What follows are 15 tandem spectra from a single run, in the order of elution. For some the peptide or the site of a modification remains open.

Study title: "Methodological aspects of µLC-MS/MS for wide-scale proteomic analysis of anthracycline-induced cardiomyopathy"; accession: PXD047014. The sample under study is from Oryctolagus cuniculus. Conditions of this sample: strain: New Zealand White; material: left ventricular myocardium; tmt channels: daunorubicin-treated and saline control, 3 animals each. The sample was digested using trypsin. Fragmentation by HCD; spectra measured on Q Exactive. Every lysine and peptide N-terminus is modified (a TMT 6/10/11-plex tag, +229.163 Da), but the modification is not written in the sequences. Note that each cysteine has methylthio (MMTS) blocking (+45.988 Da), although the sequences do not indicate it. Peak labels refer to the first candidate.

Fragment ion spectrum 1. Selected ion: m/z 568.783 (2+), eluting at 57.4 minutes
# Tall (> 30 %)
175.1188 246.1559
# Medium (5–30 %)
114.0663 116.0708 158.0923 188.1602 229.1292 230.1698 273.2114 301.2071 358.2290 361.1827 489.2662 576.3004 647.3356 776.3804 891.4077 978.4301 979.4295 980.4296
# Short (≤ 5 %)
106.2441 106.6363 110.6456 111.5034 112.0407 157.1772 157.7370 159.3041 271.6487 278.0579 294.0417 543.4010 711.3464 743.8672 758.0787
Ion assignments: y1 +R = 175.1188; y2 +A = 246.1559; y3 +D = 361.1827; b1 +A = 301.2071; b2 +G = 358.2290; b3 +M = 489.2662; b4 +S = 576.3004; b5 +A = 647.3356; b6 +E = 776.3804; b7 +D = 891.4077; y1-NH3 = 158.0923; y2-NH3 = 229.1292; a1 = 273.2114; tag ion = 230.1698
Putative peptide: AGMSAEDAR (very strong)

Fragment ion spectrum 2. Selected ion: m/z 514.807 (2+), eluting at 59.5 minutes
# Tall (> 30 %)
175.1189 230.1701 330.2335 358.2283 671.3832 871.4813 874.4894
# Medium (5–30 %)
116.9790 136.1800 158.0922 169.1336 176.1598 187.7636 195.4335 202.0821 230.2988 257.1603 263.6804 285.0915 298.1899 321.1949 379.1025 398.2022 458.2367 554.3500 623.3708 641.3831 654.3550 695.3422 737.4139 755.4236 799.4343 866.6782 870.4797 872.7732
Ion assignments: y1 +R = 175.1189; y6 = 671.3832; b1 +Q = 358.2283; b3 +PV = 554.3500; b4 +S = 641.3831; b5 +N = 755.4236; y1-NH3 = 158.0922; y2-NH3 = 257.1603; y4-NH3 = 458.2367; y6-NH3 = 654.3550; b4-H2O = 623.3708; b5-H2O = 737.4139; a1 = 330.2335; int. SN = 202.0821; int. PVSN = 398.2022; tag ion = 230.1701
Putative peptide: QPVSNVR (strong)

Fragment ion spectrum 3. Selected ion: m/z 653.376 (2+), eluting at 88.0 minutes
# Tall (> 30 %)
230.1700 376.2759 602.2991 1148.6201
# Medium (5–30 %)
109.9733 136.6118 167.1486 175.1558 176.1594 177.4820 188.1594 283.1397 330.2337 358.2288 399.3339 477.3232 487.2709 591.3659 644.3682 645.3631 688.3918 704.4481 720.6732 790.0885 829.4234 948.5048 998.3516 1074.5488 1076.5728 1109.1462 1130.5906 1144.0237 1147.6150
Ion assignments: y1 +K = 376.2759; y2 +T = 477.3232; y3 +N = 591.3659; y4 +L = 704.4481; b1 +Q = 358.2288; b2 +E = 487.2709; b3 +D = 602.2991; b5 +LN = 829.4234; a1 = 330.2337; precursor-H2O++ = 644.3682; tag ion = 230.1700
Putative peptide: QEDLNTK (very strong)

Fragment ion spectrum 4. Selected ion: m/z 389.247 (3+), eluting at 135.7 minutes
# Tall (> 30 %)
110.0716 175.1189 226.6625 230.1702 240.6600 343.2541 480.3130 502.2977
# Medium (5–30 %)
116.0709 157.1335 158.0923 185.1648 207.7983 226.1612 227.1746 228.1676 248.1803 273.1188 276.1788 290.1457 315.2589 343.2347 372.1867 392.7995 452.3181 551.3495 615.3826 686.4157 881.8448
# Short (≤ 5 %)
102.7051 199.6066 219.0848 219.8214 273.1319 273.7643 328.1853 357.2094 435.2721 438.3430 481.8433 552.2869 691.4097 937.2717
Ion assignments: y1 +R = 175.1189; y2 +D = 290.1457; y4 +LV = 502.2977; y5 +L = 615.3826; y6 +A = 686.4157; b1 +I = 343.2541; b2 +H = 480.3130; b2++ = 240.6600; b3 +A = 551.3495; b3++ = 276.1788; y1-NH3 = 158.0923; y2-NH3 = 273.1188; y3-NH3 = 372.1867; a1 = 315.2589; a2 = 452.3181; int. LL = 227.1746; int. LVD = 328.1853; int. HALL = 435.2721; imm(H) = 110.0716; tag ion = 230.1702
Putative peptide: IHALLVDR (very strong)

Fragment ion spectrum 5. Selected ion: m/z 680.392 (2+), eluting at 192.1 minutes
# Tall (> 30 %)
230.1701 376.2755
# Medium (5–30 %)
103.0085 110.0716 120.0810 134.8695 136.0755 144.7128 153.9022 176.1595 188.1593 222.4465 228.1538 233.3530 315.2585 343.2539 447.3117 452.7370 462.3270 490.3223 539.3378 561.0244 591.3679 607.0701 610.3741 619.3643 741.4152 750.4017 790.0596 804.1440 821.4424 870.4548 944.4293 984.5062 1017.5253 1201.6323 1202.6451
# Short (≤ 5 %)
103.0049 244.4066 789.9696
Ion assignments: y1 +K = 376.2755; y2 +Y = 539.3378; y3 +A = 610.3741; y4 +M = 741.4152; y5 +E = 870.4548; y6 +F = 1017.5253; b1 +L = 343.2539; b2 +F = 490.3223; b3 +E = 619.3643; b4 +M = 750.4017; b5 +A = 821.4424; b6 +Y = 984.5062; a1 = 315.2585; a2 = 462.3270; a3 = 591.3679; imm(F) = 120.0810; imm(Y) = 136.0755; tag ion = 230.1701
Putative peptide: LFEMAYK (very strong)

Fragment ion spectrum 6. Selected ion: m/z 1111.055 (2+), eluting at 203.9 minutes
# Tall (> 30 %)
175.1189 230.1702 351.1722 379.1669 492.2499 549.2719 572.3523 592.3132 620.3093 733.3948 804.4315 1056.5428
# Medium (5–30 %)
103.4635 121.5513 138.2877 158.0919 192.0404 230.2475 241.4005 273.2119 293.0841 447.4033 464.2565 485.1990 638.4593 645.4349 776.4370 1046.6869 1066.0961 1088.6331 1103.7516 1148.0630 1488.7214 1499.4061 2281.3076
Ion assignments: y1 +R = 175.1189; y5 = 572.3523; y11 = 1056.5428; y15 = 1488.7214; b1 +C = 379.1669; b2 +I = 492.2499; b3 +G = 549.2719; b4 +A = 620.3093; b5 +I = 733.3948; b6 +A = 804.4315; y1-NH3 = 158.0919; a1 = 351.1722; a2 = 464.2565; a4 = 592.3132; a6 = 776.4370; int. PGAGSD = 485.1990; tag ion = 230.1702
Putative peptide: CIGAIAMTEPGAGSDLQGVR (strong)

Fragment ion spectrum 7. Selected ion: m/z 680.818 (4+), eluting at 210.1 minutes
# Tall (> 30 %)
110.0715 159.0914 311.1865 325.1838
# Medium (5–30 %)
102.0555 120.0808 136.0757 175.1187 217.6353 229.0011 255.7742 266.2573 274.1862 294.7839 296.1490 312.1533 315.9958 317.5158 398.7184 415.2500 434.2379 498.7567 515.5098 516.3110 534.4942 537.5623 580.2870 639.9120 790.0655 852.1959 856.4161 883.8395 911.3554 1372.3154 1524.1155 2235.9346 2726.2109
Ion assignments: y1 +R = 175.1187; y2 +V = 274.1862; y7 = 911.3554; b2 +QG = 415.2500; b4++ +PH = 325.1838; b5++ +F = 398.7184; b6++ +A = 434.2379; b7++ +E = 498.7567; b8++ +Y = 580.2870; imm(E) = 102.0555; imm(H) = 110.0715; imm(F) = 120.0808; imm(Y) = 136.0757; imm(W) = 159.0914
Putative peptide: QGPHFAEYLHWDVTEECEVR (strong)

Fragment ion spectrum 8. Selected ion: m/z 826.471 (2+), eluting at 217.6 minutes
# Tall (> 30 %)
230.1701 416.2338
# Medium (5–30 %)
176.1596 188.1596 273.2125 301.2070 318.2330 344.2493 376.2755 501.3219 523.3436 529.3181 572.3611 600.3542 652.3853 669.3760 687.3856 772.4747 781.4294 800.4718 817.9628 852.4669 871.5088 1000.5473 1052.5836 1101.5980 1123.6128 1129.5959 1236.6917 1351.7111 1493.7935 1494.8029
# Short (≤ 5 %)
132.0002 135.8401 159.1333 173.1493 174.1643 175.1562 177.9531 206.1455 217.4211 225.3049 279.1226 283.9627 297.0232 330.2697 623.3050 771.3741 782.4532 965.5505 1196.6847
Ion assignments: y1 +K = 376.2755; y2 +F = 523.3436; y3 +E = 652.3853; y4 +E = 781.4294; y5 +A = 852.4669; y6 +L = 965.5505; y7 +S = 1052.5836; y8 +A = 1123.6128; y9 +I = 1236.6917; b1 +A = 301.2070; b2 +D = 416.2338; b3 +I = 529.3181; b4 +A = 600.3542; b5 +S = 687.3856; b6 +L = 800.4718; b7 +A = 871.5088; b8 +E = 1000.5473; b9 +E = 1129.5959; b5-H2O = 669.3760; b6-H2O = 782.4532; a1 = 273.2125; a3 = 501.3219; a4 = 572.3611; a6 = 772.4747; a9 = 1101.5980; precursor-NH3++ = 817.9628; tag ion = 230.1701
Putative peptide: ADIASLAEEFK (very strong)

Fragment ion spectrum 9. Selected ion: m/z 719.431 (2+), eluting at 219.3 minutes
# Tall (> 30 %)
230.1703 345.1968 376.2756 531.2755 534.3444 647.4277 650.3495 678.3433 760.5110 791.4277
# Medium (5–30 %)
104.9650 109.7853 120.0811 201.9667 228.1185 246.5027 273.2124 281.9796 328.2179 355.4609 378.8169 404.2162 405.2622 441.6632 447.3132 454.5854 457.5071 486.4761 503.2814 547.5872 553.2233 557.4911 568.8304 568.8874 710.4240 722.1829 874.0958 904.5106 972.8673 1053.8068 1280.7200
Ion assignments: y1 +K = 376.2756; y2 +A = 447.3132; y3 +S = 534.3444; y4 +L = 647.4277; y5 +L = 760.5110; b1 +D = 345.1968; b2 +W = 531.2755; b3 +F = 678.3433; b4 +L = 791.4277; b5 +L = 904.5106; a2 = 503.2814; a3 = 650.3495; precursor-H2O++ = 710.4240; imm(F) = 120.0811; tag ion = 230.1703
Putative peptide: DWFLLSAK (very strong)

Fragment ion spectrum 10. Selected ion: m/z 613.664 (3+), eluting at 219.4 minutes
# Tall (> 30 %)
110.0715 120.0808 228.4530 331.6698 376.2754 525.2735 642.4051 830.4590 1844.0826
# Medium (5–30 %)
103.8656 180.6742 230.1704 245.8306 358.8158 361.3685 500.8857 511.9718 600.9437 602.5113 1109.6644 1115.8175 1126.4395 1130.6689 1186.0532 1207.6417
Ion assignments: y1 +K = 376.2754; y2 +C = 525.2735; y3++ +H = 331.6698; b4 = 642.4051; b6 +MG = 830.4590; imm(H) = 110.0715; imm(F) = 120.0808; tag ion = 230.1704
Putative peptide: ILEGMGVTFHCK (strong)

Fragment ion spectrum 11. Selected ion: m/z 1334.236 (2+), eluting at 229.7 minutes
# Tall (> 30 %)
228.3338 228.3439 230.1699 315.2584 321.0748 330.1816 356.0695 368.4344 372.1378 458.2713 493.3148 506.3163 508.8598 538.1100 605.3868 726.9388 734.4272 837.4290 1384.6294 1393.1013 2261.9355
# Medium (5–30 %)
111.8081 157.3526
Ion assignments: y4 = 458.2713; b2 +LY = 506.3163; b3 +V = 605.3868; b4 +E = 734.4272; a1 = 315.2584; tag ion = 230.1699
Putative peptide: LYVEPAAPLGAPTYIPTPEPVSR (weak)

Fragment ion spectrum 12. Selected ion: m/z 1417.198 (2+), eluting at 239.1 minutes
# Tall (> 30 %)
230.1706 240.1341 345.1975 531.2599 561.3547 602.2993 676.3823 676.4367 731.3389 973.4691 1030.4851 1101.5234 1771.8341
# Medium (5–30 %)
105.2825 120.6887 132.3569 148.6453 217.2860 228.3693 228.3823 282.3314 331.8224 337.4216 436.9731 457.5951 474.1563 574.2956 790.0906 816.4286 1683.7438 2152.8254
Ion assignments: y3 +ANK = 561.3547; y4 +D = 676.3823; b1 +D = 345.1975; b3 +AD = 531.2599; b4 +A = 602.2993; b5 +E = 731.3389; b7 +IE = 973.4691; b8 +G = 1030.4851; b9 +A = 1101.5234; int. APA = 240.1341; tag ion = 230.1706
Putative peptide: DADAEIEGAPAAPLDVMCLDANK (strong)

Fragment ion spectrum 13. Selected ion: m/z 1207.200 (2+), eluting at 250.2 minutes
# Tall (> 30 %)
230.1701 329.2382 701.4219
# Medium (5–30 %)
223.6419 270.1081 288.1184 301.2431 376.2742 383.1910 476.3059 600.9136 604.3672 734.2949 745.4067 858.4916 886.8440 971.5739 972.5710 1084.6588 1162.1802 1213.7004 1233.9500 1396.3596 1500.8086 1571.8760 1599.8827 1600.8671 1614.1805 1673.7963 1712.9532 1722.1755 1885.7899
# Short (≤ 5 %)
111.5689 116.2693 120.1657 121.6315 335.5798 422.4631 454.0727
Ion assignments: y1 +K = 376.2742; y3 +PM = 604.3672; y4 +P = 701.4219; b1 +V = 329.2382; b2 +F = 476.3059; b5 +PGD = 745.4067; b6 +I = 858.4916; b7 +I = 971.5739; b8 +L = 1084.6588; b9 +E = 1213.7004; b12 +TGE = 1500.8086; b13 +V = 1599.8827; b14 +I = 1712.9532; a1 = 301.2431; a13 = 1571.8760; int. PGD = 270.1081; int. ETG = 288.1184; int. PGDI = 383.1910; tag ion = 230.1701
Putative peptide: VFPGDIILETGEVIPPMK (very strong)

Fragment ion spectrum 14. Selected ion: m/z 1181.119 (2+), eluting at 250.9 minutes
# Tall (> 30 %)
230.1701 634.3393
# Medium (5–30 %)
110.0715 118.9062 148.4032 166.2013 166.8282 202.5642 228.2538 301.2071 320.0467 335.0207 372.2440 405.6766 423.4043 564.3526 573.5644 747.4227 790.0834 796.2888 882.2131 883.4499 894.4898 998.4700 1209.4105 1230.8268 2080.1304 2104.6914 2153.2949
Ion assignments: y3 +STK = 564.3526; y6 +GCI = 883.4499; b1 +A = 301.2071; b2 +A = 372.2440; b4 +FD = 634.3393; b5 +I = 747.4227; b6 +F = 894.4898; tag ion = 230.1701
Putative peptide: AAFDIFVLGAEDGCISTK (strong)

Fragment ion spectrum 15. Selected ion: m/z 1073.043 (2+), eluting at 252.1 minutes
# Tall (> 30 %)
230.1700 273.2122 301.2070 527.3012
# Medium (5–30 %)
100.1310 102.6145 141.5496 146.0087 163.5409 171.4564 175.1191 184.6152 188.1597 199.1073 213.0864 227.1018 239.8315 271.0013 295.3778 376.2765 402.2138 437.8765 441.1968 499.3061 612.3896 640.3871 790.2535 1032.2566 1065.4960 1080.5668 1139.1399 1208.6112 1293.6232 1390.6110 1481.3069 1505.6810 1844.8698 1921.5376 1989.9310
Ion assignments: y1 +R = 175.1191; y9 = 1065.4960; y11 +LD = 1293.6232; y13 +PD = 1505.6810; y16 +PEL = 1844.8698; b1 +A = 301.2070; b3 +PE = 527.3012; b4 +L = 640.3871; b8 = 1080.5668; y3-NH3 = 402.2138; y12-H2O = 1390.6110; a1 = 273.2122; a3 = 499.3061; a4 = 612.3896; int. PE-CO = 199.1073; int. PD = 213.0864; int. PE = 227.1018; int. PDLD = 441.1968; tag ion = 230.1700
Putative peptide: APELPDLDMLGPVCPFR (strong)